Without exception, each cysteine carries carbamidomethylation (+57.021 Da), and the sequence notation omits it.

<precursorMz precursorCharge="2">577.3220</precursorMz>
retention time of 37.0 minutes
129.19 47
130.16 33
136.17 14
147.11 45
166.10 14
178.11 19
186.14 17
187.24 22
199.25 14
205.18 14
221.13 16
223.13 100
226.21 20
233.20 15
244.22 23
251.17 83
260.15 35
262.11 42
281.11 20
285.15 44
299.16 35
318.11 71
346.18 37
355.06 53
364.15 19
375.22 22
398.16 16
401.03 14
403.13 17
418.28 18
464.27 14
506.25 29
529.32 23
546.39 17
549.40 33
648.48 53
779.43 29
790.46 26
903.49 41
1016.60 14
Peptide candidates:
1. HLIGQVMIDK [0.99]
PTMs: none
Calculated mass: 1152.6325 Da
Error: -2.7 ppm
Share of listed intensity explained: 56%
Matched peaks: 223.13 a2 | 251.17 b2 | 648.48 b6 | 129.19 y1-H2O | 147.11 y1 | 262.11 y2 | 903.49 y8 | 346.18 b3-H2O | 549.40 b5 | 779.43 b7 | 506.25 y4 | 790.46 y7 | 244.22 y2-H2O | 375.22 y3 | 364.15 b3 | 403.13 b4-H2O | 233.20 b2-H2O | 1016.60 y9

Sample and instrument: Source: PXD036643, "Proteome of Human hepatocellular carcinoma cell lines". The material is from Homo sapiens. Experimental condition: run type: fraction series; strain: HCCLM3; material: cultured cells; health: hepatocellular carcinoma; medium: DMEM with 10% fetal bovine serum; extract: whole-cell lysate tryptic peptides, high-pH reversed-phase fractionated; fraction: 4. Digestion was done with trypsin. Fragmentation: HCD; instrument: Q Exactive HF. The fragment scans are low resolution (about ±0.5 m/z).